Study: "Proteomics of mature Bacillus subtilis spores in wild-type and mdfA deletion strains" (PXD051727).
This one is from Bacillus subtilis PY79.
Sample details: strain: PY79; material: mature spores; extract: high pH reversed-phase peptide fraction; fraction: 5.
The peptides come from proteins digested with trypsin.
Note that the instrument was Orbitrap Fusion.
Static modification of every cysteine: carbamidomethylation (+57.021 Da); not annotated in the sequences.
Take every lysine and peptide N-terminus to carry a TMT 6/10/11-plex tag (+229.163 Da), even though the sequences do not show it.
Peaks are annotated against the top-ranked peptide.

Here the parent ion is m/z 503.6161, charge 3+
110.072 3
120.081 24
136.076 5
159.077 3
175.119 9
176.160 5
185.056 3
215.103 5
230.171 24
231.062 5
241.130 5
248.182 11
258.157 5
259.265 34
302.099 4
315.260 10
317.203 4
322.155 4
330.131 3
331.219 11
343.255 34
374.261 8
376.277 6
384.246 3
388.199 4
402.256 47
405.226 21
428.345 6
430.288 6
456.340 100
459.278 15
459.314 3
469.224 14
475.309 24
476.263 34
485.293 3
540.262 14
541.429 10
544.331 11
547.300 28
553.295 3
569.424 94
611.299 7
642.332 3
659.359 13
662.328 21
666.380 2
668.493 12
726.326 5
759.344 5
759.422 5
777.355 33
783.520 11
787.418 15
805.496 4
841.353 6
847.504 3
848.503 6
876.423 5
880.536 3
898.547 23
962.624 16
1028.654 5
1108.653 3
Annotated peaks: 120.081 = immonium F | 175.119 = y1+ | 215.103 = internal-VD | 230.171 = tag ion | 231.062 = internal-DD | 258.157 = y2-CH4SO+ | 302.099 = internal-DDA | 315.260 = a1+ | 322.155 = y2+ | 330.131 = internal-VDD | 343.255 = b1+ | 405.226 = y3-CH4SO+ | 428.345 = a2+ | 456.340 = b2+ | 469.224 = y3+ | 476.263 = y4-CH4SO+ | 540.262 = y4+ | 541.429 = a3+ | 547.300 = y5-CH4SO+ | 569.424 = b3+ | 611.299 = y5+ | 662.328 = y6-CH4SO+ | 668.493 = b4+ | 726.326 = y6+ | 777.355 = y7-CH4SO+ | 783.520 = b5+ | 841.353 = y7+ | 876.423 = y8-CH4SO+ | 880.536 = b6-H2O+ | 898.547 = b6+
Sequence: ILIVDDAAFM(ox)R - 0.99
Error: -0.4 ppm
Bond coverage: 10 of 10
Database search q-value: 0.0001
From protein: Chemotaxis protein CheY (cheY, P24072)
Species: Bacillus subtilis
Neutral mass: 1507.826 Da